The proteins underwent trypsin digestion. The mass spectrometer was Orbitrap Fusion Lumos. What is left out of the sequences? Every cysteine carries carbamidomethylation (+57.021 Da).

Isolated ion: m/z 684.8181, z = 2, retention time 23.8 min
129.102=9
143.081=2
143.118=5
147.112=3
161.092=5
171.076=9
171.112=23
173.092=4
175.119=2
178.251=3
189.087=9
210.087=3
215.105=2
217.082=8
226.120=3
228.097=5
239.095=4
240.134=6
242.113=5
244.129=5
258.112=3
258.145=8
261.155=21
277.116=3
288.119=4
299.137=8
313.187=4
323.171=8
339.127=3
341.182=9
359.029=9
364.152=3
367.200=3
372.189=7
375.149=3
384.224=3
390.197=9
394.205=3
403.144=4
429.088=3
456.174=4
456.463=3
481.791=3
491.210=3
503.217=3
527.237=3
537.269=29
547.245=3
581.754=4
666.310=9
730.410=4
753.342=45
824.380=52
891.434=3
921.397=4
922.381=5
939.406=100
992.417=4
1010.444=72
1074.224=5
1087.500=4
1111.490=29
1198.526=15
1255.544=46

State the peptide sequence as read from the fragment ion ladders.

From precursor m/z 684.8181 and charge 2+, the neutral mass comes to 1367.622 Da.

y series, read from the C-terminus, starting from water plus a proton (19.018):
y1 147.112: +128.094 = K
y2 261.155: +114.043 = N
y3 390.197: +129.042 = E
y4 537.269: +147.072 = F
y5 666.310: +129.041 = E
y6 753.342: +87.032 = S
y7 824.380: +71.038 = A
y8 939.406: +115.026 = D
y9 1010.444: +71.038 = A
y10 1111.490: +101.046 = T
y11 1198.526: +87.036 = S
y12 1255.544: +57.018 = G
End of the y ladder to MH+: 113.08 = L/I

b series read N-terminus first; origin at a proton (1.007):
b2 171.112: +170.105 = a gap that may be A + V, or G + L/I (this step gives no order)
b3 258.145: +87.033 = S

Peptide matched to the spectrum: LGSTADASEFENK, computed mass 1367.620 Da. These steps cannot tell L from I.

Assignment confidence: 0.99
What each peak is:
- 147.112: y1
- 261.155: y2
- 390.197: y3
- 537.269: y4
- 666.310: y5
- 753.342: y6
- 824.380: y7
- 939.406: y8
- 1010.444: y9
- 1111.490: y10
- 1198.526: y11
- 1255.544: y12
- 171.112: b2
- 258.145: b3
- 129.102: y1-H2O
- 244.129: y2-NH3
- 372.189: y3-H2O
- 921.397: y8-H2O
- 922.381: y8-NH3
- 547.245: y10-H2O(2+)
- 240.134: b3-H2O
- 341.182: b4-H2O
- 143.118: a2
- 161.092: internal-ST-CO
- 171.076: internal-ST-H2O
- 173.092: internal-TA
- 189.087: internal-ST
- 217.082: internal-SE
- 277.116: internal-EF
- 288.119: internal-TAD
- 364.152: internal-SEF
- 375.149: internal-STAD
- 403.144: internal-DASE